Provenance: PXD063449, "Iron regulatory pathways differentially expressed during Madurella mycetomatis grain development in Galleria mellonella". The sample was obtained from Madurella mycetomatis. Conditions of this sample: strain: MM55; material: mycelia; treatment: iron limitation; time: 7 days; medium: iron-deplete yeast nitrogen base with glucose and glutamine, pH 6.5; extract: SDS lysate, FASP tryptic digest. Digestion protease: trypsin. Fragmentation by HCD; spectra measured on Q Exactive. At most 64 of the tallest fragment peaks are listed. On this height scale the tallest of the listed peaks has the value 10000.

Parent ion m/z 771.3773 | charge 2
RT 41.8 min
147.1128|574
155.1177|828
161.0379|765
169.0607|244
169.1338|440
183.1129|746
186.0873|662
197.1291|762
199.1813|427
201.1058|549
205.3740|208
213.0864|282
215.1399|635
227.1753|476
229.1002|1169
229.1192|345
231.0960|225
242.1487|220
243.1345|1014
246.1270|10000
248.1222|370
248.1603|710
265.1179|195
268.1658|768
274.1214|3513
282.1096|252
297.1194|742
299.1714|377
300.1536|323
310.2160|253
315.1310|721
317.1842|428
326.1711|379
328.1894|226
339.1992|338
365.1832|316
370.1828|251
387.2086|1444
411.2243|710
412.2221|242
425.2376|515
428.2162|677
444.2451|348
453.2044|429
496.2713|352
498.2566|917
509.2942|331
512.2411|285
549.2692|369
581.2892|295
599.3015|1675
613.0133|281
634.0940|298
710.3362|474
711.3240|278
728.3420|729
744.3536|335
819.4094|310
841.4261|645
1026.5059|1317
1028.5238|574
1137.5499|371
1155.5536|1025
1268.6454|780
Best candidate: C(cam)LLEGQIETSYTK [0.99]
Mass error: -2.8 ppm | Cleavages seen: 10 of 12 | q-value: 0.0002 | Protein: Uricase (MMYC01_203318, A0A175W841) | Location: 37-49 | Species: Madurella mycetomatis
Fragment matches: y1 = 147.1128 | GQ internal = 186.0873 | LL-CO internal = 199.1813 | ET-H2O internal = 213.0864 | LE-CO internal = 215.1399 | LL internal = 227.1753 | ET internal = 231.0960 | QI internal = 242.1487 | LE internal = 243.1345 | a2 = 246.1270 | y2 = 248.1603 | YT internal = 265.1179 | b2 = 274.1214 | EGQ-H2O internal = 297.1194 | GQI internal = 299.1714 | LEG internal = 300.1536 | EGQ internal = 315.1310 | b3 = 387.2086 | y3 = 411.2243 | LEGQ internal = 428.2162 | y4 = 498.2566 | y5-H2O = 581.2892 | y5 = 599.3015 | y6-H2O = 710.3362 | y6-NH3 = 711.3240 | y6 = 728.3420 | y7 = 841.4261 | y9 = 1026.5059 | y10-H2O = 1137.5499 | y10 = 1155.5536 | y11 = 1268.6454